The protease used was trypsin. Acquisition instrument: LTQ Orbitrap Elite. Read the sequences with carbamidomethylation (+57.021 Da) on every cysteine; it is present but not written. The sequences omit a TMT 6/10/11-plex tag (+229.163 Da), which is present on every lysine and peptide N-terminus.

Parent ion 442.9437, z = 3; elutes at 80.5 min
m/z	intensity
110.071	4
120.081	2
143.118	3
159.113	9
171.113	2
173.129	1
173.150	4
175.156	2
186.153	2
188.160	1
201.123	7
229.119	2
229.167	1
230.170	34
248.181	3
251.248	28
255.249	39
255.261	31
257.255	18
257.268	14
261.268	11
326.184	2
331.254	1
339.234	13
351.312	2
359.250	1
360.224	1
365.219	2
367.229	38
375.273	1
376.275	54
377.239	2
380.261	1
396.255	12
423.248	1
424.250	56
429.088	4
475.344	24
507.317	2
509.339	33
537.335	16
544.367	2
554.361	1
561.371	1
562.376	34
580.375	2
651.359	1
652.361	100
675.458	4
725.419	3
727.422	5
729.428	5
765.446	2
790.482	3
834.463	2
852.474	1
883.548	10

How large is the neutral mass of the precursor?
Evaluating 3 × (m/z − 1.00728) gives 1325.809 Da.

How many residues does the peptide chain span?
8 residues long.

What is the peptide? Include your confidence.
{"HGLDLSVK": "99%"}

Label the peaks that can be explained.
immonium H 110.07, internal-GL-CO 143.12, internal-GL 171.11, internal-LS-CO 173.13, internal-LS 201.12, internal-LD 229.12, intact tag 230.17, a1 339.23, y1-NH3 359.25, b1 367.23, y1 376.28, a2 396.26, b2 424.25, y2 475.34, a3 509.34, b3 537.34, y3-H2O 544.37, y3 562.38, b4 652.36, y4 675.46, b5 765.45, y5 790.48, b6-H2O 834.46, b6 852.47